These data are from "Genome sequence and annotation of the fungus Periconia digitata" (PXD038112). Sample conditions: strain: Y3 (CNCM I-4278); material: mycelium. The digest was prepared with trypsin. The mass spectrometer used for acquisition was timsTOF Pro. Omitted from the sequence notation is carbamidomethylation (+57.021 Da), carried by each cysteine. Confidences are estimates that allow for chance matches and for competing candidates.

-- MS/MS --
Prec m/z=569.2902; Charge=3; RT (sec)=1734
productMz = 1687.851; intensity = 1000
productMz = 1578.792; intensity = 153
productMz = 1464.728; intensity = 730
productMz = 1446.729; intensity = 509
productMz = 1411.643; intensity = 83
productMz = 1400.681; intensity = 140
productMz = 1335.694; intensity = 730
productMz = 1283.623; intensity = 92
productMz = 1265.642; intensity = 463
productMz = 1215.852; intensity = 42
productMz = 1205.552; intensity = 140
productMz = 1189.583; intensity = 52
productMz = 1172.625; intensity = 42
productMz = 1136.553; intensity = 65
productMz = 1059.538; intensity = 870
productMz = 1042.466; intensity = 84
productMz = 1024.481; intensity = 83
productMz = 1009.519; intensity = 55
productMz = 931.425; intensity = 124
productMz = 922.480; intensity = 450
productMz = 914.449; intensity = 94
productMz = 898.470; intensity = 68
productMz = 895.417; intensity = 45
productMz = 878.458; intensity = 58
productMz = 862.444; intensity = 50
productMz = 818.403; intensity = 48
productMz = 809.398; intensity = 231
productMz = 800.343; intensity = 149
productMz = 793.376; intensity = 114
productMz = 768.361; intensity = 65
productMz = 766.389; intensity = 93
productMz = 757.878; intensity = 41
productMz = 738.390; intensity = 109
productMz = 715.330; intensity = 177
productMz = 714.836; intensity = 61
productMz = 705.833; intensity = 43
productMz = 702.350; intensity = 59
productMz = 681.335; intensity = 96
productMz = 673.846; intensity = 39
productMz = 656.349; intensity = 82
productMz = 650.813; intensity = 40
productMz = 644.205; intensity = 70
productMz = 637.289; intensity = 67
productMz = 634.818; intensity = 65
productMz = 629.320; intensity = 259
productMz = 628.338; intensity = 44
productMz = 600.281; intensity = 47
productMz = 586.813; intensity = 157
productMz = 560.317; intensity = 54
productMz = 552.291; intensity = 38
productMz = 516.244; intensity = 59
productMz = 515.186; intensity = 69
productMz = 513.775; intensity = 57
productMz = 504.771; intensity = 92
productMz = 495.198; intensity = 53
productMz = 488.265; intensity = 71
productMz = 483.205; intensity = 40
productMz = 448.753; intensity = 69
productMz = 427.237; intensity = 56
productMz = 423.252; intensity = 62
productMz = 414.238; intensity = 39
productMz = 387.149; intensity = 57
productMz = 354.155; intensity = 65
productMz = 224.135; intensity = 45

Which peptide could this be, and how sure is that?
  QLEYIHLQEEYIK (almost certain)

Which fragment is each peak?
  224.135 b2-H2O
  387.149 internal-QEE
  423.252 y3
  516.244 b4-H2O
  552.291 y4
  586.813 y9^2
  629.320 b5-H2O
  681.335 y5
  714.836 b11-H2O^2
  715.330 b11-NH3^2
  766.389 b6-H2O
  809.398 y6
  922.480 y7
  1059.538 y8
  1136.553 b9-H2O
  1172.625 y9
  1283.623 b10
  1335.694 y10
  1446.729 y11-H2O
  1464.728 y11

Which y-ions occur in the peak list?
y3, y4, y5, y6, y7, y8, y9, y10 and y11.